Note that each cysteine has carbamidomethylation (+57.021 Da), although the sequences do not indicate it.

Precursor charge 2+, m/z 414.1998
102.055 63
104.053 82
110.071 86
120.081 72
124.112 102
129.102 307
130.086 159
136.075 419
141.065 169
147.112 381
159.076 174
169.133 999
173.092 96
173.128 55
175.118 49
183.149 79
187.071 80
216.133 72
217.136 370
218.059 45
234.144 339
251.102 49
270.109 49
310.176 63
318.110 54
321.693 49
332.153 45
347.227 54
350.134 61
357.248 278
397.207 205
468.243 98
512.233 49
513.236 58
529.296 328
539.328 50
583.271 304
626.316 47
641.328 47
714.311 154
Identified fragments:
y1 +K	147.11
y3 +TV	347.23
y5 +YM	641.33
b2 +GE	187.07
b3 +Y	350.13
y1-18	129.10
y1-17	130.09
a2	159.08
imm. E	102.06
imm. M	104.05
imm. Y	136.08
Putative IDs:
#1 GEYMTVK [fairly high, 95%]
Theoretical neutral mass: 826.3895 Da
Precursor error: -5.4 ppm
Bond coverage: 4 of 6
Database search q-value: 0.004

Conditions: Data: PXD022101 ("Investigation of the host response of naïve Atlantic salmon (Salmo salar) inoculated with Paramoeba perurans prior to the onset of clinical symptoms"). Organism: Salmo salar. Sample conditions: material: blood serum. The peptides result from digestion with trypsin. Note that the data were acquired on Q Exactive with HCD fragmentation.